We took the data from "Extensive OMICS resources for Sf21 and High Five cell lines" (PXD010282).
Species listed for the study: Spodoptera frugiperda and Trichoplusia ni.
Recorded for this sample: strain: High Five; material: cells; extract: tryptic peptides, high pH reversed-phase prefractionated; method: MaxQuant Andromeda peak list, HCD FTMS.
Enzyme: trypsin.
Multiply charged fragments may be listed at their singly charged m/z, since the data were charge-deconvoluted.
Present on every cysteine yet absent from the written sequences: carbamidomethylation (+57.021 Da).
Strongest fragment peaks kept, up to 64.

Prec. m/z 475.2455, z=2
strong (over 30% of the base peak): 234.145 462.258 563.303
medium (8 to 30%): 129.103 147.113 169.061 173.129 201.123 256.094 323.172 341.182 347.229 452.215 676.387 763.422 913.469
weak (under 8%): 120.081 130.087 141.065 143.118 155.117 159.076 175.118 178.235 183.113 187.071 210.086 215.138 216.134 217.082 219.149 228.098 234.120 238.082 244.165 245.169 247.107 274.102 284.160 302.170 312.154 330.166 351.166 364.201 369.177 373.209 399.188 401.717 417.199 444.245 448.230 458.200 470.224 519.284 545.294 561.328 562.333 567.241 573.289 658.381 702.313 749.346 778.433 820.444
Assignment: EGSLTDLSK (confidence 0.99)
Modifications: none | Matched intensity: 73% | Backbone bonds with an ion: 8 of 8 | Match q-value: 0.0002
Annotation: y1 147.113, y2 234.145, y3 347.229, y4 462.258, y5 563.303, y6 676.387, y7 763.422, y8 820.444, b2 187.071, b3 274.102, y1-18 129.103, y1-17 130.087, y2-18 216.134, y4-18 444.245, y5-18 545.294, y6-18 658.381, y7-18^2+ 373.209, y8-18^2+ 401.717, b2-18 169.061, b3-18 256.094, b4-18 369.177, b5-18 470.224, a2 159.076, internal-SL-28 173.129, internal-SL-18 183.113, internal-SL 201.123, internal-LT 215.138, internal-TD 217.082, internal-SLT-18 284.160, internal-SLT 302.170, internal-LTD-18 312.154, internal-LTD 330.166, internal-SLTD 417.199